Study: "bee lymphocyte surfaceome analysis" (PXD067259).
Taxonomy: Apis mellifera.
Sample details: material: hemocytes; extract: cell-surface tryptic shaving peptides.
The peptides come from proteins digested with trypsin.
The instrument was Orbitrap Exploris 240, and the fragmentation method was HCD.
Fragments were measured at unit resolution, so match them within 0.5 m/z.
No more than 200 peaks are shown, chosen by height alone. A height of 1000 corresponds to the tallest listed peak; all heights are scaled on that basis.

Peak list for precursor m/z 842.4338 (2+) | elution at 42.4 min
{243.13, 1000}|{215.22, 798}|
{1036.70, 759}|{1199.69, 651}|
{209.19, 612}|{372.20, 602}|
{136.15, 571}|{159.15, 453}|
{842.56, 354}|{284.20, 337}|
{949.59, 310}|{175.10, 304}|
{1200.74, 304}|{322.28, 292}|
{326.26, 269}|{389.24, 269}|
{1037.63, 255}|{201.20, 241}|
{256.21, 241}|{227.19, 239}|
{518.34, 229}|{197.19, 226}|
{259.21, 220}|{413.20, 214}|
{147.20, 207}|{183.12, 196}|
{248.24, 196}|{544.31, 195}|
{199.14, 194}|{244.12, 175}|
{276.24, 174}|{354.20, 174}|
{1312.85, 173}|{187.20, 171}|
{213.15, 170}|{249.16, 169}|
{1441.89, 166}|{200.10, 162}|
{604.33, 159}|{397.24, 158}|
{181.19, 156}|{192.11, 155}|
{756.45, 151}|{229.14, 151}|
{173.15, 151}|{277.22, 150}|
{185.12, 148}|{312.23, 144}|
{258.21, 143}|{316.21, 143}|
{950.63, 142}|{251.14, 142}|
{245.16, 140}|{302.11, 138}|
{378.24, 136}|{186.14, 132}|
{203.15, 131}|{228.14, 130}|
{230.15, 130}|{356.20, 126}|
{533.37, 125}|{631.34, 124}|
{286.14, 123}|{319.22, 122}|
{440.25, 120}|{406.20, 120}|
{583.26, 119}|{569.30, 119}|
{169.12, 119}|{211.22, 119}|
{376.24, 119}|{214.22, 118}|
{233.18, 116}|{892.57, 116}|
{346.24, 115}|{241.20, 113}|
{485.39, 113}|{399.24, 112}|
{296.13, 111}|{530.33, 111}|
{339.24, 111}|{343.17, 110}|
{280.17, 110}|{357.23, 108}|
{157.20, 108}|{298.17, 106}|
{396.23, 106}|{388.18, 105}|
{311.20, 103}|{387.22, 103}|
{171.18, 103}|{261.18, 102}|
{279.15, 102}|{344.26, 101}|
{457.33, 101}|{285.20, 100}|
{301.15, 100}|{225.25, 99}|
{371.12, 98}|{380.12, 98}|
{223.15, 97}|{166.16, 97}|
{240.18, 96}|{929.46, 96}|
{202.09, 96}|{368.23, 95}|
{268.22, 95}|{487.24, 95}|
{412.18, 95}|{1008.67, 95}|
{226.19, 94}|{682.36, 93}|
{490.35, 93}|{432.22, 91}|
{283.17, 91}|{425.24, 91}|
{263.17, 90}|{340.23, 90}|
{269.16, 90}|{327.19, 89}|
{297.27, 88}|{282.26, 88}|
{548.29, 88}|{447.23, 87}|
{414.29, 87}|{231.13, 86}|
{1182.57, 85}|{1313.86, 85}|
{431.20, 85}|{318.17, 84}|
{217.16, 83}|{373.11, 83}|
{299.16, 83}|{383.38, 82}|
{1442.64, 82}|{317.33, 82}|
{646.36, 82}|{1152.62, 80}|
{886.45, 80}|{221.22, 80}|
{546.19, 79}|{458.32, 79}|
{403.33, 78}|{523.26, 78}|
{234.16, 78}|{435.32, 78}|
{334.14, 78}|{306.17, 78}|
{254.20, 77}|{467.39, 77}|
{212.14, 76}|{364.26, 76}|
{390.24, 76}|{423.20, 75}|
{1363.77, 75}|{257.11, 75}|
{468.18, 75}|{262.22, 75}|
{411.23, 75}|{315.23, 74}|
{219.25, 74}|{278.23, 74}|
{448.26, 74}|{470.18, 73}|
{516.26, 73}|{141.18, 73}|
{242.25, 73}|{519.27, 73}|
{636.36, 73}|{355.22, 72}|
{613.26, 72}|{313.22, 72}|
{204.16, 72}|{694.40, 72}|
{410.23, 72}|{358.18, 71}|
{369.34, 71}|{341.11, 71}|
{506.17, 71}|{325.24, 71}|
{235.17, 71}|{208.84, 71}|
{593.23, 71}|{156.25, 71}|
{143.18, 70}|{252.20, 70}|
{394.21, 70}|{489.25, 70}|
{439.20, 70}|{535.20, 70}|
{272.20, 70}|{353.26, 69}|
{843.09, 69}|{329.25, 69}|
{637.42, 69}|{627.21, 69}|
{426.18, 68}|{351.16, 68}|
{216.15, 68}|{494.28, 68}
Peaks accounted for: 175.10 is y(1) | 276.24 is y(2) | 389.24 is y(3) | 518.34 is y(4) | 631.34 is y(5) | 892.57 is y(7) | 949.59 is y(8) | 1036.70 is y(9) | 1199.69 is y(10) | 1312.85 is y(11) | 1441.89 is y(12) | 243.13 is b(2) | 372.20 is b(3) | 485.39 is b(4) | 258.21 is y(2)-H2O | 259.21 is y(2)-NH3 | 1182.57 is y(10)-NH3 | 225.25 is b(2)-H2O | 354.20 is b(3)-H2O | 467.39 is b(4)-H2O | 215.22 is a(2) | 457.33 is a(4) | 136.15 is Imm-Y | 373.11 is b(3) 13C | 390.24 is y(3) 13C | 519.27 is y(4) 13C | 950.63 is y(8) 13C | 1037.63 is y(9) 13C | 1200.74 is y(10) 13C | 1313.86 is y(11) 13C
Hits:
1) LEELYSGNFIEITR (confidence 99%)
Mods: none
Chemical formula: C76H118N18O25
Monoisotopic mass: 1682.8516 Da
Specificity: one end was not made by the enzyme
Residues the ladder does not order: L1-E2, N8-F9